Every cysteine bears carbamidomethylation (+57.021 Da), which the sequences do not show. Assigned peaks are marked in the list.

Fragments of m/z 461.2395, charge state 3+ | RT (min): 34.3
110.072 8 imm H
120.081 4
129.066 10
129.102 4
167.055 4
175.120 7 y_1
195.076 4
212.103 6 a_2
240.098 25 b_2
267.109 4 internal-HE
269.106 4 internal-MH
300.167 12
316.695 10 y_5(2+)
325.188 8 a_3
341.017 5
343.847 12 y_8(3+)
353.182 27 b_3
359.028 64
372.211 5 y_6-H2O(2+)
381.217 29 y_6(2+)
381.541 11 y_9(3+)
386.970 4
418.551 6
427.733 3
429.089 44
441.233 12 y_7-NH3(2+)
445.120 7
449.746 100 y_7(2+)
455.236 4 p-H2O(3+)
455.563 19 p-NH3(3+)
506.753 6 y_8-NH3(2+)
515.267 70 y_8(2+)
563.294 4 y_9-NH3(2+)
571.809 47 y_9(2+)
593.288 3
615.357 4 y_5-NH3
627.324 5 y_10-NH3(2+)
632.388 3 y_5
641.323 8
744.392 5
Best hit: [-17.0265]-QQLMHETSRIR, probability 99%
Explained intensity: 70%; Cleavages seen: 6 of 10; Protein: Coiled-coil domain-containing protein 90B, mitochondrial (CCDC90B, Q9GZT6)

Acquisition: The sample originates from Homo sapiens. Digested with trypsin. Frag. method: HCD.